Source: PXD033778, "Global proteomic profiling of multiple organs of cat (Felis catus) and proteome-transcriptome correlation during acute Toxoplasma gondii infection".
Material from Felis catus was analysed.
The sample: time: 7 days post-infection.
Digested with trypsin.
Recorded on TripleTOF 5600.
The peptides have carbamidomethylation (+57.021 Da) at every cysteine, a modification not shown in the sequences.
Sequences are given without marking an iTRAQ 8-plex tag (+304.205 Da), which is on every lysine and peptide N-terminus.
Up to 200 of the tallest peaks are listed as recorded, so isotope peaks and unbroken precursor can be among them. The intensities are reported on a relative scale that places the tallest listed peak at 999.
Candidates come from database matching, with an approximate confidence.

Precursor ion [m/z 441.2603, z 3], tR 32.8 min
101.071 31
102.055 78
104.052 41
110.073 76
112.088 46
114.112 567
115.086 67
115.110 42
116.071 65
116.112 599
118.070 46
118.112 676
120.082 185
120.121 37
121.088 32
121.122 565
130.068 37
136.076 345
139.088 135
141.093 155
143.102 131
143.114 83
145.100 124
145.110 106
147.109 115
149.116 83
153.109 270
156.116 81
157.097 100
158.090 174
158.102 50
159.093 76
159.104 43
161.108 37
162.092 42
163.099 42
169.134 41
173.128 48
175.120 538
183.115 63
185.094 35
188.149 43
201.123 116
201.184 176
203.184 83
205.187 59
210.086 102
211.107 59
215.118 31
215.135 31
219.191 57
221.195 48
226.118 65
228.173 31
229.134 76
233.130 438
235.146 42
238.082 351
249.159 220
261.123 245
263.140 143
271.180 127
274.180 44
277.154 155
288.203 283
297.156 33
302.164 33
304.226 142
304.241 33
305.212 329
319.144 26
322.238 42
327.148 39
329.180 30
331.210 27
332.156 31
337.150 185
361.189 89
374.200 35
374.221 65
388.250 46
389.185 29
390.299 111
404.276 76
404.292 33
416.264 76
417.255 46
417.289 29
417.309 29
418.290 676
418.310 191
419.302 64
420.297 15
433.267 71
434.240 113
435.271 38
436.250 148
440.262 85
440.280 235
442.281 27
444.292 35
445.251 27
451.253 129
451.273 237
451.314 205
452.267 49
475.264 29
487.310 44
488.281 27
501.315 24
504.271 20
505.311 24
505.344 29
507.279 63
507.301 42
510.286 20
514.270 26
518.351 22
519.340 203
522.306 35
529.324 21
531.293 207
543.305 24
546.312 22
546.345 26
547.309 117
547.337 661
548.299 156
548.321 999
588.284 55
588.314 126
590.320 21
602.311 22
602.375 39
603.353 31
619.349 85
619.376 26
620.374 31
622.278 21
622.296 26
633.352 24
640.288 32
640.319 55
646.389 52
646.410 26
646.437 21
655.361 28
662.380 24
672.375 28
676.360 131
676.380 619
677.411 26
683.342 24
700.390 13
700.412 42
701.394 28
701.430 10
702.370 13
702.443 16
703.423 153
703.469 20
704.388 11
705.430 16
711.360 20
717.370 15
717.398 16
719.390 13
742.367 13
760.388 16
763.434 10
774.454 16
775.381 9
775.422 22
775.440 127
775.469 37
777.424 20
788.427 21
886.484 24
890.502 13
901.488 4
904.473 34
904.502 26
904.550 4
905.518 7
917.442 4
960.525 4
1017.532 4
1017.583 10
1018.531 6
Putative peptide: LEVGAPYLR 99%
Modifications: only the fixed ones | Molecular formula: C54[13C]7H100N15[15N]O16 | Explained intensity: 52% | Cleavages seen: 8 of 8 | Taxon: Felis catus | Neutral mass: 1320.759 Da | Order not shown by the fragments: none
Fragment annotation: 175.12 y(1) +R, 288.20 y(2) +L, 451.27 y(3) +Y, 548.32 y(4) +P, 619.35 y(5) +A, 676.38 y(6) +G, 775.44 y(7) +V, 904.47 y(8) +E, 302.16 y(8)^3, 418.29 b(1) +L, 547.34 b(2) +E, 646.41 b(3) +V, 703.42 b(4) +G, 774.45 b(5) +A, 158.09 y(1)-NH3, 271.18 y(2)-NH3, 434.24 y(3)-NH3, 531.29 y(4)-NH3, 886.48 y(8)-H2O, 529.32 b(2)-H2O, 390.30 a(1), 519.34 a(2), 157.10 int. VG, 226.12 int. GAP, 249.16 int. YL-CO, 261.12 int. PY, 277.15 int. YL, 332.16 int. APY, 102.06 immonium E, 112.09 immonium R-NH3, 136.08 immonium Y, 305.21 tag ion, 114.11 reporter, 115.11 reporter, 116.11 reporter, 118.11 reporter, 120.12 reporter, 121.12 reporter